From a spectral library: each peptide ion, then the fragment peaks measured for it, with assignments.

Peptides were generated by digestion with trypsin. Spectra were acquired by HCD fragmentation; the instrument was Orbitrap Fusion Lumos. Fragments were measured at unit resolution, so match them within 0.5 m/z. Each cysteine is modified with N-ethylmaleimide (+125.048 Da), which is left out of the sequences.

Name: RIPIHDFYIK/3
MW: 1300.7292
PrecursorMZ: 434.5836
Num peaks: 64
120.07 132 immonium F
129.07 207 a1 or y1-H2O
130.11 254 y1-NH3
136.04 260 immonium Y
143.17 81
147.06 343 y1
157.10 351
171.14 126
185.11 521
186.07 141
221.00 61
225.08 61
260.24 81 y2
270.22 229 b2
284.21 64
285.27 83
299.80 71
309.03 173 b5²⁺
339.16 69
342.63 131
355.31 87
363.73 77
366.70 913 b6²⁺
371.19 60
375.85 77
384.37 74
404.61 60
406.30 72 y3-NH3
411.64 189 y6²⁺
412.38 86
417.42 63
423.43 144 y3
425.91 459
428.23 93
428.92 135 prec-H2O³⁺
440.16 999 b7²⁺
442.10 184
443.10 164
452.13 200
480.29 593 b4
502.09 76
507.62 520
508.39 78
513.23 310
514.24 315
521.74 604 b8²⁺
529.21 74
541.87 113
564.08 89
569.86 161
584.01 480
585.05 760
650.17 83
654.98 91
655.84 132
683.13 274
684.26 723
685.24 276
686.02 60
732.14 65
755.05 153
822.06 76
823.07 65
1042.30 75
P(correct): 99%

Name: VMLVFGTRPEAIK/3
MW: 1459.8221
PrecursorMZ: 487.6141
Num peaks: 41
130.06 11
136.14 18
147.10 32 y1
155.16 129
185.10 31
203.15 218 a2
204.01 12
207.08 14
213.22 25
217.17 14
231.09 106 b2
235.17 16
245.15 17
331.20 12
344.07 48 b3
431.21 11
436.22 19
478.72 26
509.78 188 y9²⁺
557.22 10
559.27 245 y10²⁺
576.94 13
606.77 14
615.80 999 y11²⁺
617.27 17
681.32 369 y12²⁺
730.03 11
740.20 33
746.67 10
748.14 17
759.22 15
760.32 25
804.35 17
811.13 19
861.17 15
871.09 18
871.96 24
971.56 32
1018.39 61 y9
1019.61 13
1084.55 24
P(correct): 99%

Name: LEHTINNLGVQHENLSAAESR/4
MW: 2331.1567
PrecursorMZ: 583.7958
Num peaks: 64
187.17 27
197.27 28
215.12 53
243.20 30
262.14 35
294.23 26
360.27 29
380.57 54
389.14 29
391.06 64 y3
394.76 41
397.73 36
403.05 57
411.69 57
445.59 61
454.29 113
461.95 104 y4
468.50 87 b8²⁺
504.12 38
532.06 38
533.08 149 y5
534.14 61 y5 iso1
546.15 121 b10²⁺
557.32 61
574.74 140
579.14 45
588.53 33
593.97 26
603.03 38
612.43 63
617.16 85
620.09 126 y6
621.26 71
670.69 57 y12²⁺
674.82 25
681.32 25
682.33 25
690.32 142 y13-H2O²⁺ or b6-H2O
696.81 29
699.38 999 y13²⁺
708.16 34 b6
709.27 32
732.90 25
743.09 29
756.03 76
780.23 40
782.36 29
789.92 78
791.59 76
794.01 25
800.38 103 b14²⁺
812.64 38
822.21 277 b7
823.29 36 b7 iso1
837.10 57
843.38 25
847.22 39 y8
848.30 41
856.86 60 b15²⁺
891.63 47
900.52 39
924.24 164
976.26 42 y9
982.07 28
P(correct): 99%

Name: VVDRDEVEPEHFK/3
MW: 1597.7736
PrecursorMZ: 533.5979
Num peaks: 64
136.03 86
147.30 127
171.15 83 a2
173.17 486
175.25 72
199.12 71 b2
201.06 155
230.09 92
249.17 60
258.22 58
272.25 138
294.12 55 y2
329.23 119 y5²⁺
364.10 66
388.71 53
396.34 55
403.13 63
409.65 60
419.02 84
431.05 74 y3
434.81 56
438.07 125
446.55 69
475.39 58
498.79 77
504.24 89
511.20 84 b9-H2O²⁺
512.16 56
513.15 71
514.20 67
516.18 82
524.77 500
527.43 92 prec-H2O³⁺
530.09 117
601.25 81
629.20 317
643.06 60
655.29 112
657.17 400 y5
668.86 134
680.20 133
691.58 62
700.73 371 y11²⁺
707.54 54
714.02 188 b6
714.68 86
715.47 58
717.11 53
718.46 124
725.48 59
726.43 74
727.53 122
741.31 65
743.87 61
750.17 232 y12²⁺
768.11 72
792.46 91
813.21 224 b7
818.30 58
837.20 364
866.32 999
881.44 64
920.38 134
942.15 67
P(correct): 99%